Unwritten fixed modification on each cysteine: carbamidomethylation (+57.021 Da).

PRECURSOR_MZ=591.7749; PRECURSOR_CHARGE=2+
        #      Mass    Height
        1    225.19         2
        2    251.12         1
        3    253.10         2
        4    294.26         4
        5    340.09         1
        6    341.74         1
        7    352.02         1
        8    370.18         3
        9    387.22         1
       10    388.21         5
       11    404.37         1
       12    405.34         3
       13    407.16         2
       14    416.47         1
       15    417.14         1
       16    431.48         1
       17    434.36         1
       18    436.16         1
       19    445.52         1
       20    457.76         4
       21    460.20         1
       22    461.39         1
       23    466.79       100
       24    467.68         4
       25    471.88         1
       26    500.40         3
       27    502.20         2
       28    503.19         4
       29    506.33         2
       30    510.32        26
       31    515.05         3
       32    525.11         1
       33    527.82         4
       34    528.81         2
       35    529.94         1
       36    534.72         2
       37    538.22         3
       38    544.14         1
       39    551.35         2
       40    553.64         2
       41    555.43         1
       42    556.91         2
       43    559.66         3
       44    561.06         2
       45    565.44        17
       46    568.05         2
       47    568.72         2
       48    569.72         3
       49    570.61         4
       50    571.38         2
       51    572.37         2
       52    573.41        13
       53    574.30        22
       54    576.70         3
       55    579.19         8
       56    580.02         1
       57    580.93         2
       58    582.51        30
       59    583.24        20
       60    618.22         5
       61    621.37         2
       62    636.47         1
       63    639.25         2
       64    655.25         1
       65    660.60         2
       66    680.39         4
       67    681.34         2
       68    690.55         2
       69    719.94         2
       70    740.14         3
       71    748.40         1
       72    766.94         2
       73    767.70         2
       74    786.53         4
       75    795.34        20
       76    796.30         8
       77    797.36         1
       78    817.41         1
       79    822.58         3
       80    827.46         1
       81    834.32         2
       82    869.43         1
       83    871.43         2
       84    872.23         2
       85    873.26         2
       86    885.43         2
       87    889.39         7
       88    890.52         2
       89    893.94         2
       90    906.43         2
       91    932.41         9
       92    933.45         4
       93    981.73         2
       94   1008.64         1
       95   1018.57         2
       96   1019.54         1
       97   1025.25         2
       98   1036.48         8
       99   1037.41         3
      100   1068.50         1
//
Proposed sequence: YSHDDGTIFK
Certainty: near certain, 99%
Alternative assignments: none found
PTMs: none | Theoretical neutral mass: 1181.5353 Da | Intensity explained: 56% | Bonds covered: 7 of 9 | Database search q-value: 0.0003 | Source protein: Lipoxygenase (KP509_07G087700, A0A8T2UK21) | Measured neutral mass: 1181.535 Da
Assignments: 294.26 -> y2 | 370.18 -> b3-H2O | 388.21 -> b3 | 466.79 -> y8++ | 503.19 -> b4 | 510.32 -> y9++ | 565.44 -> y5 | 582.51 -> precursor-H2O++ | 618.22 -> b5 | 680.39 -> y6 | 681.34 -> y6 isotope | 795.34 -> y7 | 796.30 -> y7 isotope | 871.43 -> b8-H2O | 872.23 -> b8-H2O isotope | 889.39 -> b8 | 890.52 -> b8 isotope | 932.41 -> y8 | 933.45 -> y8 isotope | 1018.57 -> b9-H2O | 1036.48 -> b9 | 1037.41 -> b9 isotope

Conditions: Organism: Ceratopteris richardii. The sample: run type: fraction series; material: frond extract; extract: native extract, size exclusion chromatography. Digestion: trypsin. Acquisition was done on Orbitrap Fusion. Low-resolution MS/MS; allow 0.5 m/z on fragment masses.